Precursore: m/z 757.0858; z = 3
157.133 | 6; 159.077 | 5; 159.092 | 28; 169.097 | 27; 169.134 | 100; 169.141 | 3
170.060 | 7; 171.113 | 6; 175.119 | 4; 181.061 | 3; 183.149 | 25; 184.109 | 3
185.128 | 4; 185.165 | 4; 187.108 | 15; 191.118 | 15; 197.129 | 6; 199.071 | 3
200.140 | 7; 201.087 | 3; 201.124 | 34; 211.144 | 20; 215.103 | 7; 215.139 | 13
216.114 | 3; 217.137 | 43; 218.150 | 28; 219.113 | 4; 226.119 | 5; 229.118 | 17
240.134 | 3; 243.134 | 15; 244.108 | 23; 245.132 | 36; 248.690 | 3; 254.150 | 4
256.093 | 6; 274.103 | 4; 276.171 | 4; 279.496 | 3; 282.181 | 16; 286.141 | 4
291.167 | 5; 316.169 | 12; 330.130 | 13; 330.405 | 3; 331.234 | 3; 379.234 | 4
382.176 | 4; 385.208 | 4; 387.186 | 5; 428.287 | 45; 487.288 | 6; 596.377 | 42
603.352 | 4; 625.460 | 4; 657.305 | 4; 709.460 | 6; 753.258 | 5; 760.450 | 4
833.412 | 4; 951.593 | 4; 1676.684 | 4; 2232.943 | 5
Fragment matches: y2 218.150 | y3 331.234 | y4 428.287 | y6 596.377 | y7 709.460 | y9 951.593 | b2 276.171 | b5 603.352 | b7 833.412 | y2-H2O 200.140 | y2-NH3 201.124 | internal GTD-H2O 256.093 | internal GTD 274.103 | internal LPA 282.181 | internal VDD 330.130 | internal LPAP 379.234 | internal DVLG 385.208 | internal LGTD 387.186
Best match: FKEVVDDVLGTDIELPAPLAK (probable)
Modifications: none | Elemental formula: C104H169N23O33 | Matched intensity: 31% | Bond coverage: 9 of 20 | Precursor neutral mass: 2268.236 Da | Order not fixed by the main ion series: F1-K2, E3-V5, V8-D12, I13-E14, P16-A17, A20-K21

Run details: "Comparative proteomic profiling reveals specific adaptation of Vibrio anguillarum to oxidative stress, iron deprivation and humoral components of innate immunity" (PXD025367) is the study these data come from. The sample was taken from Vibrio anguillarum. Proteolysis: trypsin. Instrument: Q Exactive; fragmentation: HCD.